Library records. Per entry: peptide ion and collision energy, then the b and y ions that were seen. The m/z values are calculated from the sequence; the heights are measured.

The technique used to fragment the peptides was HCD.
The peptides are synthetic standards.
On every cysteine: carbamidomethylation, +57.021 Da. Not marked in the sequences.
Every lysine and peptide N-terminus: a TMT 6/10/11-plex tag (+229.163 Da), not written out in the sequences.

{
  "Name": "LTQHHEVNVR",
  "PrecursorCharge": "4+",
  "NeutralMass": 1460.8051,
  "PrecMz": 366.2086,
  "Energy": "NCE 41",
  "mass_to_charge": [175.119, 274.187, 343.254, 355.213, 388.230, 423.743, 444.302, 487.299, 572.361, 616.341, 709.419, 753.400],
  "h": [1.000, 0.490, 0.880, 0.040, 0.550, 0.030, 0.430, 0.160, 0.800, 0.190, 0.610, 0.130],
  "ann": ["y1", "y2", "b1", "b4^2+", "y3", "b5^2+", "b2", "y4", "b3", "y5", "b4", "y6"]
}

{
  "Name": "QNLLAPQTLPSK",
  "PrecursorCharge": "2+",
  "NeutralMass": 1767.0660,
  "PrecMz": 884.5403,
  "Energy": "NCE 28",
  "mass_to_charge": [358.229, 376.276, 463.308, 472.272, 560.361, 585.356, 673.445, 698.440, 769.477, 774.492, 866.530, 902.551, 994.588, 999.604, 1070.641, 1095.636, 1183.725, 1208.720, 1296.809, 1392.805, 1410.852],
  "h": [0.150, 0.110, 0.010, 0.110, 0.830, 0.260, 0.100, 0.490, 1.000, 0.070, 0.010, 0.020, 0.040, 0.730, 0.220, 0.070, 0.080, 0.190, 0.010, 0.020, 0.040],
  "ann": ["b1", "y1", "y2", "b2", "y3", "b3", "y4", "b4", "b5", "y5", "b6", "y6", "b7", "y7", "y8", "b8", "y9", "b9", "y10", "b11", "y11"]
}

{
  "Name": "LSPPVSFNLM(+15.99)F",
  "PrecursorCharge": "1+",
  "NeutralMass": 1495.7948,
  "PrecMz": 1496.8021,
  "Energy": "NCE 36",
  "mass_to_charge": [343.254, 430.286, 527.339, 723.460, 810.492, 957.561, 1071.604, 1184.688],
  "h": [0.570, 1.000, 0.090, 0.330, 0.250, 0.150, 0.300, 0.110],
  "ann": ["b1", "b2", "b3", "b5", "b6", "b7", "b8", "b9"]
}